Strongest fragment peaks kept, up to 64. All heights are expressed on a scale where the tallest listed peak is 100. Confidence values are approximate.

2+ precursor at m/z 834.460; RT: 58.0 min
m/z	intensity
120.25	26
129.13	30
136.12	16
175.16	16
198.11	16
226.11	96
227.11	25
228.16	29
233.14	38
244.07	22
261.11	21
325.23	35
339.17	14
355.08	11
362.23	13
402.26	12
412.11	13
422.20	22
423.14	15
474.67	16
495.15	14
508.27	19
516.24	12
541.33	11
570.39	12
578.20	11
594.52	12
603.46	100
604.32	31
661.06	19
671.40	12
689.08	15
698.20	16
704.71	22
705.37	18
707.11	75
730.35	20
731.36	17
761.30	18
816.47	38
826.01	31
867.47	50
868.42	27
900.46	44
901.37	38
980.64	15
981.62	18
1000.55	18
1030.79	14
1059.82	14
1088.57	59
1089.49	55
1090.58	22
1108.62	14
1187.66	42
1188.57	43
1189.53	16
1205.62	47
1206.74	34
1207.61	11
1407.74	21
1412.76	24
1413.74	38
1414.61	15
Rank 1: FLSDPQIHTILVER [0.99]
PTMs: none
Formula: C76H122N20O22
Monoisotopic mass: 1666.9043 Da
Bond coverage: 9 of 13
Order not shown by the fragments: F1-L2, T9-I10, L11-E13
Peaks accounted for: 175.16 [y1] | 516.24 [y4] | 730.35 [y6] | 867.47 [y7] | 980.64 [y8] | 1108.62 [y9] | 1205.62 [y10] | 603.46 [y10^2] | 661.06 [y11^2] | 1407.74 [y12] | 704.71 [y12^2] | 261.11 [b2] | 671.40 [b6-17] | 233.14 [a2] | 868.42 [y7 iso1] | 1206.74 [y10 iso1]

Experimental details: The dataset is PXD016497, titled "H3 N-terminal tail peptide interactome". Taxon: Xenopus laevis. Experimental condition: material: egg extract; extract: biotinylated H3.3 N-terminal tail peptide pull-down, streptavidin beads. Cleaved with trypsin. Peptides were fragmented with HCD and the spectra were recorded on Orbitrap Fusion. Fragments were measured at unit resolution, so match them within 0.5 m/z.